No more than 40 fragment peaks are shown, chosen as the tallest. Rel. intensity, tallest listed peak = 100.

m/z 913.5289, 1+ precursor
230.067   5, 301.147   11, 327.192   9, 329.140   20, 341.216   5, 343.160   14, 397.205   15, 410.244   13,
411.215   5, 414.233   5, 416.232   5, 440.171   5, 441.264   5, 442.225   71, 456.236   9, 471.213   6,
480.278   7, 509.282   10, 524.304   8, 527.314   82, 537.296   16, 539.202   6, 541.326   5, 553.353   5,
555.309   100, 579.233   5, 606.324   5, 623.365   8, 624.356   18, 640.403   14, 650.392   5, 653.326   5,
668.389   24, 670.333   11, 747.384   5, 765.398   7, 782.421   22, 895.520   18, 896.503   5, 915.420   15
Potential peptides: {"LLDGGVINL": 0.95}
Formula: C41H72N10O13
Calculated monoisotopic mass: 912.5280 Da
Precursor error: -7.0 ppm
Explained intensity: 59%
Cleavages seen: 4 of 8
Protein: Bifunctional 3'-phosphoadenosine 5'-phosphosulfate synthase 1 (PAPSS1, O43252)
Location: 296-304
Organism: Homo sapiens
Labelled peaks: internal-DGGV = 329.140, y3-H2O = 341.216, internal-LDGG = 343.160, y4-NH3 = 441.264, b5 = 456.236, a6 = 527.314, b6-H2O = 537.296, b6 = 555.309, a7 = 640.403, b7-H2O = 650.392, b7 = 668.389, y7-NH3 = 670.333, b8-NH3 = 765.398, b8 = 782.421, prec-H2O = 895.520, prec-NH3 = 896.503

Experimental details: Biological source: Homo sapiens. The sample: material: pleural effusion cells; clinical group: epithelioid malignant pleural mesothelioma; extract: HLA class I peptides (W6/32 immunoprecipitation). The peptides were analyzed without enzymatic digestion. Mass spectrometer: Bruker Daltonics timsTOF series.